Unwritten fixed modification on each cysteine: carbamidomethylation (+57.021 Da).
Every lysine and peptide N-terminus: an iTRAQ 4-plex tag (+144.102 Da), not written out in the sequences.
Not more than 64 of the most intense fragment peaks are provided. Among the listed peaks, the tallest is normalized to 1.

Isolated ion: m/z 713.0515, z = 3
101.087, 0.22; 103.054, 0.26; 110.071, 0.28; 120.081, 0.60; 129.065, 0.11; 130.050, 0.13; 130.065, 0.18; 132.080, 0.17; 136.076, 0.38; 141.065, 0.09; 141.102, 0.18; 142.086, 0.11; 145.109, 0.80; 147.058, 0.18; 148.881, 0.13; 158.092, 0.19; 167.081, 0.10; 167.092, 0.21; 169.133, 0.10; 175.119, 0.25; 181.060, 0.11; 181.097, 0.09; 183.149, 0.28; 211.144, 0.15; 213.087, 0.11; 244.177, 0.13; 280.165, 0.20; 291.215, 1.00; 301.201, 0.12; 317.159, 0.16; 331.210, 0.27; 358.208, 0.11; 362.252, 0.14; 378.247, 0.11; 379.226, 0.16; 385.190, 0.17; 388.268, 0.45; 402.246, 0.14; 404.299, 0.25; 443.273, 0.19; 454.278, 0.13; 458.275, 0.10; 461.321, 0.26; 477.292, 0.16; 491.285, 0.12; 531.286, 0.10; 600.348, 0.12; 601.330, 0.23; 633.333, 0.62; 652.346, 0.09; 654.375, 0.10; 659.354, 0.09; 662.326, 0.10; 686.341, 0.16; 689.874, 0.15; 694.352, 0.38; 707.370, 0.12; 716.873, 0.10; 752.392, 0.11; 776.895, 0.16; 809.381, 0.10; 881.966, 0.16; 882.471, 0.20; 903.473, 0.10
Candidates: no reliable match
Neutral mass: 2136.133 Da

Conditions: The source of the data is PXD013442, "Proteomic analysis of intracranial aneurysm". Species: Homo sapiens. Recorded for this sample: material: brain vessel tissue; groups in itraq mix: control and three intracranial aneurysm subgroups (pooled). The digesting enzyme was trypsin. Run on LTQ Orbitrap, fragmented with HCD.